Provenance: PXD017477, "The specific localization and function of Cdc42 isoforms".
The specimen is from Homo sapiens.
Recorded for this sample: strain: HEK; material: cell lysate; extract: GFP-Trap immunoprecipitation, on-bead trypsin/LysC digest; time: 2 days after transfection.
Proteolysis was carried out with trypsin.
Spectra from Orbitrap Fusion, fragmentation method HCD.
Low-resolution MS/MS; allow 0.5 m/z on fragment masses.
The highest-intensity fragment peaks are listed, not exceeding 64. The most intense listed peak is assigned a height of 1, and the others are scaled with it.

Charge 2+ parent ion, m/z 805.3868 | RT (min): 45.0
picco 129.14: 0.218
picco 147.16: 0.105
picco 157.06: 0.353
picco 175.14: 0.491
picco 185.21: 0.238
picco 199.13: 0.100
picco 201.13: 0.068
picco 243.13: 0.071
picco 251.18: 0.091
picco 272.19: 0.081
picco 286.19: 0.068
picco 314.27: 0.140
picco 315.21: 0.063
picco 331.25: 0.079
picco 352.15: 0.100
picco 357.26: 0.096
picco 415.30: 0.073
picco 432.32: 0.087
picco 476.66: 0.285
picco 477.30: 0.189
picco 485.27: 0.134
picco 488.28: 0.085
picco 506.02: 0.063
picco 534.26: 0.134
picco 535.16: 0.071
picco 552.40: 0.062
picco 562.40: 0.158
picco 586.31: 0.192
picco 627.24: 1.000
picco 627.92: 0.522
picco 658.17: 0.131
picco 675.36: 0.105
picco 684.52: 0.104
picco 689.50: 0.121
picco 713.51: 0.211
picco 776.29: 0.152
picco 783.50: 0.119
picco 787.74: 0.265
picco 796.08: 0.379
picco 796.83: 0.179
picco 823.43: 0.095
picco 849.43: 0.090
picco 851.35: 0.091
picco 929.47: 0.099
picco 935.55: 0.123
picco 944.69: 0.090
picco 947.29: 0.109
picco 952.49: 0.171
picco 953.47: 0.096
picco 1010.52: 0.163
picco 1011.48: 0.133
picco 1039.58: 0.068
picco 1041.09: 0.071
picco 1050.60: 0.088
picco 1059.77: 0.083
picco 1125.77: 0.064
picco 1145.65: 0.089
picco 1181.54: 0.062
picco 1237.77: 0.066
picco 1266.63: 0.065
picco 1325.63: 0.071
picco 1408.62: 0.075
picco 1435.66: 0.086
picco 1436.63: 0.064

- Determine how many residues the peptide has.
  14 amino acid residues.

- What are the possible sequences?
  #1 AIGDGEDEMLFTRR (99%)

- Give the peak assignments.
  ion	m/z
y10^2	627.24
y1	175.14
parent-H2O^2	796.08
a2	157.06
b2	185.21
y12^2	713.51
y7	952.49
y4-NH3	562.40
y2-NH3	314.27
y8^2	534.26
b7	658.17
y7-NH3	935.55
y5-NH3	675.36
y7 iso1	953.47
b4	357.26
y6	823.43
y8-NH3	1050.60
y3	432.32
b13	1435.66
y2	331.25
y12-NH3	1408.62
y3-NH3	415.30
b13 iso1	1436.63

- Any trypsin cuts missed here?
  1, C-terminal to R13.